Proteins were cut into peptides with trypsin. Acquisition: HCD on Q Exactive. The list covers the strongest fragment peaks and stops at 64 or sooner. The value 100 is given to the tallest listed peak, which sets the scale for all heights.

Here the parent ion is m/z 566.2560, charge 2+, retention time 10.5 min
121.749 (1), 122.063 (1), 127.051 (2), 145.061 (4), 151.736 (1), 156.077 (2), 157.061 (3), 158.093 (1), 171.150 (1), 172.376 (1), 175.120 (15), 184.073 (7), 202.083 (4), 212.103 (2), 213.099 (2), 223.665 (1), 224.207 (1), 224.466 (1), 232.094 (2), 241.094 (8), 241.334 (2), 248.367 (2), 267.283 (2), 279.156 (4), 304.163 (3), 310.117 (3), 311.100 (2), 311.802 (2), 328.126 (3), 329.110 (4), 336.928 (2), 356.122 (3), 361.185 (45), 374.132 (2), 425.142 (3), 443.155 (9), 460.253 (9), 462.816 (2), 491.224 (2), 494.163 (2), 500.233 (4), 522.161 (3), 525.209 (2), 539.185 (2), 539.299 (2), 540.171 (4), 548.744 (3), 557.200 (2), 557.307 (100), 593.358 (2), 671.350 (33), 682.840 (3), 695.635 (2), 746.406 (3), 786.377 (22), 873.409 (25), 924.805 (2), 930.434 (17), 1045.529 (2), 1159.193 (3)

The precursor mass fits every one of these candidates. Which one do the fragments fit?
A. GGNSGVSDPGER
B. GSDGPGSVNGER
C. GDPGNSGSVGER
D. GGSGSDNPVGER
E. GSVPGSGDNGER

Option D. The b and y ion matches total 3 for A, 4 for B, 4 for C, 10 for D and 4 for E.

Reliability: 0.99
Fragment assignments:
127.051,internal-GS-H2O
145.061,internal-GS
158.093,y1-NH3
175.120,y1
184.073,b3-H2O
202.083,b3
212.103,internal-NP
232.094,internal-SGS
241.094,b4-H2O
304.163,y2
328.126,b5-H2O
361.185,y3
374.132,internal-GSDN
443.155,b6-H2O
460.253,y4
500.233,y10-H2O++
539.299,y5-H2O
557.200,b7-H2O
557.307,y5
671.350,y6
786.377,y7
873.409,y8
930.434,y9